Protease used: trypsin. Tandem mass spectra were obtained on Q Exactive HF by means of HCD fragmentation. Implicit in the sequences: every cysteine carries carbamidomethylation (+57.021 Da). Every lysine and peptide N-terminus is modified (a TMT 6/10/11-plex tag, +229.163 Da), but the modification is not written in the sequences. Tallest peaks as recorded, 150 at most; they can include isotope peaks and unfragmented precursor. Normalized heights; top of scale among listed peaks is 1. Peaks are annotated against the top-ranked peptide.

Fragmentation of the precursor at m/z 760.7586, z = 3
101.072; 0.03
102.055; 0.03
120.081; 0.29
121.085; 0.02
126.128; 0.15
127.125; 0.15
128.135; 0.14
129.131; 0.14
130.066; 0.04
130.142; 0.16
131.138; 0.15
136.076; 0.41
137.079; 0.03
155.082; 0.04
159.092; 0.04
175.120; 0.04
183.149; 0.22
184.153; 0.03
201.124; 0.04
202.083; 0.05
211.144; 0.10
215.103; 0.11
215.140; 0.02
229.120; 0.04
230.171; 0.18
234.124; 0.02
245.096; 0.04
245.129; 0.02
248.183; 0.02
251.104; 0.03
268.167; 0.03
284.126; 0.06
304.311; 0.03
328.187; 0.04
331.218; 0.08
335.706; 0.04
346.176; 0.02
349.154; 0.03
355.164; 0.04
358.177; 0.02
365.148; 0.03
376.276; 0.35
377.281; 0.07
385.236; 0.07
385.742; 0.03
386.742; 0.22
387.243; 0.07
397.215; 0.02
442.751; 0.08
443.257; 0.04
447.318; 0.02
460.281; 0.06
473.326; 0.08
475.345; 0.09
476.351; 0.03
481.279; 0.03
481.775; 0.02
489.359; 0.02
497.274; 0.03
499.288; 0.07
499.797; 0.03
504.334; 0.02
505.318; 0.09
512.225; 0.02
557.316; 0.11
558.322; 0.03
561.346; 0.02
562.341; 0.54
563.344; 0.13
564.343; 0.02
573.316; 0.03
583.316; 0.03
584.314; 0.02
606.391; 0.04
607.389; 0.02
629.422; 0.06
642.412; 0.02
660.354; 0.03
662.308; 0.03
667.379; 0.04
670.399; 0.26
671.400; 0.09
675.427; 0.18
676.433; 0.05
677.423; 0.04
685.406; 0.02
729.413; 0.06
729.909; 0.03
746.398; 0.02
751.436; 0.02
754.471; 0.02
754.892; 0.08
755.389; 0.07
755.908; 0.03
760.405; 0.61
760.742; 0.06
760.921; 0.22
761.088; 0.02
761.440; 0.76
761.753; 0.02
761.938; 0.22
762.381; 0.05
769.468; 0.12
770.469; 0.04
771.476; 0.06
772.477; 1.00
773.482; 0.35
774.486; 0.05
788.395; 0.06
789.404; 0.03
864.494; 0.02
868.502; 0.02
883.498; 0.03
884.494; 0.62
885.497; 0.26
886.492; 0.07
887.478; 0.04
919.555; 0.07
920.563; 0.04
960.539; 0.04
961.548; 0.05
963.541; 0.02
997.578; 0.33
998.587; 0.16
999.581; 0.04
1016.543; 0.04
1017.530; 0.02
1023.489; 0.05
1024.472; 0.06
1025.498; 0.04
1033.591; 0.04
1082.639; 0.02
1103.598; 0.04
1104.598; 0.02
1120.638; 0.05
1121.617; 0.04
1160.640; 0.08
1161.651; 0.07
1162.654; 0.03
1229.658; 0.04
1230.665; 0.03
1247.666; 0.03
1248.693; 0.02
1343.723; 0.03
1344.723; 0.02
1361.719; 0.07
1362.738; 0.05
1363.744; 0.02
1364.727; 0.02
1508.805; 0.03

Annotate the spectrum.
376.276 y1 | 505.318 y2 | 562.341 y3 | 675.427 y4 | 772.477 y5 | 386.742 y5++ | 919.555 y6 | 460.281 y6++ | 1033.591 y7 | 331.218 b1 | 557.316 b3 | 670.399 b4 | 769.468 b5 | 884.494 b6 | 997.578 b7 | 1160.640 b8 | 1247.666 b9 | 1361.719 b10 | 754.471 y5-H2O | 1103.598 y8-NH3 | 1229.658 b9-H2O | 183.149 internal PI-CO | 201.124 internal DL-CO | 202.083 internal SN | 211.144 internal PI | 215.103 internal VD | 229.120 internal DL | 245.129 internal FP | 251.104 internal YS | 268.167 internal PIG | 328.187 internal IVD | 365.148 internal YSN | 102.055 imm E | 120.081 imm F | 136.076 imm Y | 230.171 whole tag | 126.128 reporter ion | 127.125 reporter ion | 128.135 reporter ion | 129.131 reporter ion | 130.142 reporter ion | 131.138 reporter ion | 121.085 imm F isotope | 137.079 imm Y isotope | 184.153 internal PI-CO isotope | 377.281 y1 isotope | 387.243 y5++ isotope | 558.322 b3 isotope | 563.344 y3 isotope | 564.343 y3 2nd isotope | 671.400 b4 isotope | 676.433 y4 isotope | 770.469 b5 isotope | 773.482 y5 isotope | 774.486 y5 2nd isotope | 885.497 b6 isotope | 886.492 b6 2nd isotope | 920.563 y6 isotope | 998.587 b7 isotope | 1104.598 y8-NH3 isotope | 1161.651 b8 isotope | 1162.654 b8 2nd isotope | 1230.665 b9-H2O isotope

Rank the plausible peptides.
{"TPEIVDLYSNFPIGEK": "secure"}

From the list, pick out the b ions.
b1, b3, b4, b5, b6, b7, b8, b9 and b10.

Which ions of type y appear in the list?
y1, y2, y3, y4, y5, y6 and y7.

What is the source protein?
Cyclin-G-associated kinase (Gak, P97874), residues 228 to 243.